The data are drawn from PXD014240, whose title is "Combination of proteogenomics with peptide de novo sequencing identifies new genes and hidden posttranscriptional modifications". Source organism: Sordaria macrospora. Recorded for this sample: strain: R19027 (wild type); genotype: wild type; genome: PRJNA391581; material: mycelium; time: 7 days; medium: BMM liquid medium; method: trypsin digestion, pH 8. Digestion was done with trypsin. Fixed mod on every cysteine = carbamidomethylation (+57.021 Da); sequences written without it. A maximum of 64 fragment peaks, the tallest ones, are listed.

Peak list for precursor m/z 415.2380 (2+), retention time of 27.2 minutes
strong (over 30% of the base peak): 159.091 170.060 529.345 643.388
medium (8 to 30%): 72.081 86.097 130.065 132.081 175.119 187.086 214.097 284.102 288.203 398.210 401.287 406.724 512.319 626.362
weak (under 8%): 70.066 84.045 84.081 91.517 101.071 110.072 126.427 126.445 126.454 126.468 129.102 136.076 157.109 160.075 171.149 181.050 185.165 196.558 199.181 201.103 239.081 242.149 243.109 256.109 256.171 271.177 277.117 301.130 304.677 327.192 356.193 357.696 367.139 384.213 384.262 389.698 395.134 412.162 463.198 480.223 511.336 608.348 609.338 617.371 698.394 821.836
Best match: WNGALLR [confident]
Precursor mass error: +1.0 ppm
Precursor neutral mass: 828.461 Da
Order not fixed by the main ion series: G3-A4
Ions assigned: 86.097 -> immonium L/I | 157.109 -> y1-H2O | 159.091 -> immonium W | 175.119 -> y1 | 242.149 -> int GAL | 243.109 -> int NGA | 271.177 -> y2-NH3 | 284.102 -> b2-NH3 | 288.203 -> y2 | 301.130 -> b2 | 356.193 -> int NGAL | 384.262 -> y3-NH3 | 401.287 -> y3 | 406.724 -> precursor-NH3++ | 412.162 -> b4-NH3 | 512.319 -> y5-NH3 | 529.345 -> y5 | 626.362 -> y6-NH3 | 643.388 -> y6